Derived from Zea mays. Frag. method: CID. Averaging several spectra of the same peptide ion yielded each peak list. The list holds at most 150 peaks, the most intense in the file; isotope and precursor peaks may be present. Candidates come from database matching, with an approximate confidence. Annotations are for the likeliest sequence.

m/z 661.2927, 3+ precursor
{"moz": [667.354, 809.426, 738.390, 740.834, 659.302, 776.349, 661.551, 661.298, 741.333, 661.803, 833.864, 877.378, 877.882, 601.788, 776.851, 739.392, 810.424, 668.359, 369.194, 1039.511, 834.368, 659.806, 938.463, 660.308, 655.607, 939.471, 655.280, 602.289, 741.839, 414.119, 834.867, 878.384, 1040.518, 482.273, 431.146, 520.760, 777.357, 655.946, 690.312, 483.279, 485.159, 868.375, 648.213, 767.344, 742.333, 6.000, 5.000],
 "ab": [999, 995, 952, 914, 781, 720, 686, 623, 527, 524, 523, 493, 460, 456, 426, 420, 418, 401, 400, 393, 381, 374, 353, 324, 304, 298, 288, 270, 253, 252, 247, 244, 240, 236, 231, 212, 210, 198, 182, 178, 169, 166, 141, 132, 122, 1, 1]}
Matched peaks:
y3 369.194
y4 482.273
y6 667.354
y7 738.390
y8 809.426
y9 938.463
y10 1039.511
y11²⁺ 601.788
y12²⁺ 659.302
y13²⁺ 740.834
y14²⁺ 776.349
y15²⁺ 833.864
y16²⁺ 877.378
b5 431.146
y14-H2O²⁺ 767.344
y16-H2O²⁺ 868.375
b5-NH3 414.119
b6-NH3 485.159
b7-NH3 648.213
parent-H2O³⁺ 655.280
parent-NH3³⁺ 655.607
y11²⁺ 13C 602.289
parent-NH3³⁺ 13C 655.946
y12²⁺ 13C 659.806
y12²⁺ 13C2 660.308
y6 13C 668.359
y7 13C 739.392
y13²⁺ 13C 741.333
y13²⁺ 13C2 741.839
y13²⁺ 13C3 742.333
y14²⁺ 13C 776.851
y14²⁺ 13C2 777.357
y8 13C 810.424
y15²⁺ 13C 834.368
y15²⁺ 13C2 834.867
y16²⁺ 13C 877.882
y16²⁺ 13C2 878.384
y9 13C 939.471
y10 13C 1040.518
Candidate sequences: {"GGNSDAYDYTEAAGQIHGR": "high"}
Calculated mass: 1980.8562 Da
Backbone bonds with an ion: 13 of 18